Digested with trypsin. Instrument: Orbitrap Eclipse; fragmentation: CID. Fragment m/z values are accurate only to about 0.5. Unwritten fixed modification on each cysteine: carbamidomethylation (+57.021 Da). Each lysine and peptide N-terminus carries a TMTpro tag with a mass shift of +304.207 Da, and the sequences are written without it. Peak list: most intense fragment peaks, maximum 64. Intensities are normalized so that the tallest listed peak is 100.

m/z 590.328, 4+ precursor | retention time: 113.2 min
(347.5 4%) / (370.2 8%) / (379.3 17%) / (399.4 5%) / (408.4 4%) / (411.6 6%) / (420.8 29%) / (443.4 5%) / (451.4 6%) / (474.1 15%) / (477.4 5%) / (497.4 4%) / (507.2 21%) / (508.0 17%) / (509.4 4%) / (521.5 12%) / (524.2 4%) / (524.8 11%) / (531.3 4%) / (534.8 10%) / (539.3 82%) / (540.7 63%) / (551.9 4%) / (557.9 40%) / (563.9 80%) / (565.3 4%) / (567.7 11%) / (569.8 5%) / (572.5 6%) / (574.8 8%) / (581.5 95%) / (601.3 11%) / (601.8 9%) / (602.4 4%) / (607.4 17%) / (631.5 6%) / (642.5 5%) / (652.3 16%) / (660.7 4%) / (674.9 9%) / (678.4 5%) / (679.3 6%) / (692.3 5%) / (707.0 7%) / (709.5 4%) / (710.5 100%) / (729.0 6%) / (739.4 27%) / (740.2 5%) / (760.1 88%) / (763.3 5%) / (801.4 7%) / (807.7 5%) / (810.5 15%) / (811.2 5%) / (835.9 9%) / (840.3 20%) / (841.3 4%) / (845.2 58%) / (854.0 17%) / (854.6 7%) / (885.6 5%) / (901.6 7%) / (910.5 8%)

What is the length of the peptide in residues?
It contains 19 residues.

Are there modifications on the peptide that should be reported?
No reportable modification.

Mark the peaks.
379.3 y3+, 539.3 y4+, 652.3 y5+, 739.4 y6+, 840.3 y7+, 420.8 y7++, 674.9 b10++, 710.5 b11++, 760.1 b12++, 810.5 b13++, 854.0 b14++, 845.2 b14-H2O++, 740.2 y6+ iso1, 841.3 y7+ iso1

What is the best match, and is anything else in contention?
ALLNVIHAPDAVTSLCFGR [near certain]

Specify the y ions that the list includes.
y3, y4, y5, y6 and y7.

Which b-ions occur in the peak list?
b10, b11, b12, b13 and b14.